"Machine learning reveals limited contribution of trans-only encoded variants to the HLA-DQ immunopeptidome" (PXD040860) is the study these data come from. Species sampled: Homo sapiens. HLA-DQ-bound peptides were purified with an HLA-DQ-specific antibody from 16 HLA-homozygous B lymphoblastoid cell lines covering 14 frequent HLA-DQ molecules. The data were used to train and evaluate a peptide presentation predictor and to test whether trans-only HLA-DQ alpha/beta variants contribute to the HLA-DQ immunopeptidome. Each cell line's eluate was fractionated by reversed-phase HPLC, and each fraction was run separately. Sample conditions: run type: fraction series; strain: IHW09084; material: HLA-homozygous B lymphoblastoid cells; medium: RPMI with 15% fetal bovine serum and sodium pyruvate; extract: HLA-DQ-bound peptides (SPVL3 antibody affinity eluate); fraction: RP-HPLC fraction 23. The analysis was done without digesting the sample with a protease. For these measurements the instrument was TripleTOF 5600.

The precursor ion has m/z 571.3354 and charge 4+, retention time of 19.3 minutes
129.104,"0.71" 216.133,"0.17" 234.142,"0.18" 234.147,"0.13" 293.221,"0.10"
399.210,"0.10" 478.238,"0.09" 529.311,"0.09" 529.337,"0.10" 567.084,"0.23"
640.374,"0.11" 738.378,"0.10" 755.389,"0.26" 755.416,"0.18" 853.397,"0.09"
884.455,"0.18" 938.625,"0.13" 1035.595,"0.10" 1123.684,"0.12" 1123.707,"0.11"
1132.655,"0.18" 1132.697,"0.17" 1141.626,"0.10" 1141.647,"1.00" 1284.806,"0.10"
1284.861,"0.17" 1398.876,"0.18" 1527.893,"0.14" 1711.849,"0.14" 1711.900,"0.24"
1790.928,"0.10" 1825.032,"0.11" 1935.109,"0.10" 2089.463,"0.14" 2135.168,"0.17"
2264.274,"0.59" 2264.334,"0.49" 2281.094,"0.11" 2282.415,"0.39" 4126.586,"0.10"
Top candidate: NQRLKDENGALIRVISKLSK
How sure: strong, 90%
Other contenders: none
Modified residues: none
Theoretical neutral mass: 2281.3230 Da
Precursor mass error: -4.6 ppm
Backbone bonds with an ion: 5 of 19
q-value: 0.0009
Residues whose order the peaks leave open: N1-R3, L4-D6, G9-L18, S19-K20
Identified fragments: y1-18 at 129.104 | y2-18 at 216.133 | y2 at 234.147 | b3 at 399.210 | precursor-17^4+ at 567.084 | b6-17 at 738.378 | b6 at 755.416 | b7 at 884.455 | y12 at 1284.861 | y13 at 1398.876 | y14 at 1527.893